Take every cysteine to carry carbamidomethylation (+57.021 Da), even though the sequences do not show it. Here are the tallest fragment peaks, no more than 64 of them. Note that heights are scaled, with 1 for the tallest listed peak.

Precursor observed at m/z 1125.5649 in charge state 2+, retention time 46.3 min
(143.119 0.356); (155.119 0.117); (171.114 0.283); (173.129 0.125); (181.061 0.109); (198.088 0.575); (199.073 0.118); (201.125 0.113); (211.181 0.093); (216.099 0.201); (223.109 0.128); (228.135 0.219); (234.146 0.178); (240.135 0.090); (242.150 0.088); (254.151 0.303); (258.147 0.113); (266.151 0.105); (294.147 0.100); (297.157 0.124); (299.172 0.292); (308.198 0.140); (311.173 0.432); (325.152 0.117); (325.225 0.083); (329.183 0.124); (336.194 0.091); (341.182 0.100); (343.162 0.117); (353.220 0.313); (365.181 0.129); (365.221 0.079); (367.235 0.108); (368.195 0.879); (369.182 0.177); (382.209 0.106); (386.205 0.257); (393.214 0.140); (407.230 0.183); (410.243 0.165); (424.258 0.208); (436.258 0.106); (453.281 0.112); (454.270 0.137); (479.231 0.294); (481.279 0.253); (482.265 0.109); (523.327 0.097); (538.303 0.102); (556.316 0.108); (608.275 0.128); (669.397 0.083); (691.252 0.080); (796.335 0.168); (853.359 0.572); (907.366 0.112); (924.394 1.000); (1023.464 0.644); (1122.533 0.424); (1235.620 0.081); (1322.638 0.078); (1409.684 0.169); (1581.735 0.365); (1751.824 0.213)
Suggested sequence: AVQSIGIGDSSIVVAGGMENMSK
Posterior probability: 0.99
Competing matches: none in contention
Formula: C93H160N26O34S2
Precursor mass error: +5.4 ppm
Share of listed intensity explained: 69%
Measured neutral mass: 2249.115 Da
Order not fixed by the main ion series: A1-V2, I5-G6, G8-D9, G17-M18, N20-M21, S22-K23
Labelled peaks:
(143.119 0.356) [a2]; (155.119 0.117) [?]; (171.114 0.283) [b2]; (173.129 0.125) [internal-SI-28]; (181.061 0.109) [?]; (198.088 0.575) [internal-QS-18]; (199.073 0.118) [?]; (201.125 0.113) [internal-SI]; (211.181 0.093) [?]; (216.099 0.201) [internal-QS]; (223.109 0.128) [?]; (228.135 0.219) [internal-VQ]; (234.146 0.178) [y2]; (240.135 0.090) [internal-SIG-18]; (242.150 0.088) [?]; (254.151 0.303) [?]; (258.147 0.113) [internal-SIG]; (266.151 0.105) [?]; (294.147 0.100) [?]; (297.157 0.124) [?]; (299.172 0.292) [b3]; (308.198 0.140) [?]; (311.173 0.432) [internal-QSI-18]; (325.152 0.117) [?]; (325.225 0.083) [?]; (329.183 0.124) [internal-QSI]; (336.194 0.091) [?]; (341.182 0.100) [?]; (343.162 0.117) [internal-GIGD]; (353.220 0.313) [?]; (365.181 0.129) [?]; (365.221 0.079) [?]; (367.235 0.108) [?]; (368.195 0.879) [b4-18]; (369.182 0.177) [b4-17]; (382.209 0.106) [?]; (386.205 0.257) [b4]; (393.214 0.140) [?]; (407.230 0.183) [?]; (410.243 0.165) [?]; (424.258 0.208) [?]; (436.258 0.106) [?]; (453.281 0.112) [?]; (454.270 0.137) [?]; (479.231 0.294) [y4]; (481.279 0.253) [b5-18]; (482.265 0.109) [b5-17]; (523.327 0.097) [?]; (538.303 0.102) [b6-18]; (556.316 0.108) [b6]; (608.275 0.128) [y5]; (669.397 0.083) [b7]; (691.252 0.080) [?]; (796.335 0.168) [y7]; (853.359 0.572) [y8]; (907.366 0.112) [y9-17]; (924.394 1.000) [y9]; (1023.464 0.644) [y10]; (1122.533 0.424) [y11]; (1235.620 0.081) [y12]; (1322.638 0.078) [?]; (1409.684 0.169) [y14]; (1581.735 0.365) [y16]; (1751.824 0.213) [?]

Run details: Sample: Homo sapiens. The peptide ions were fragmented by HCD.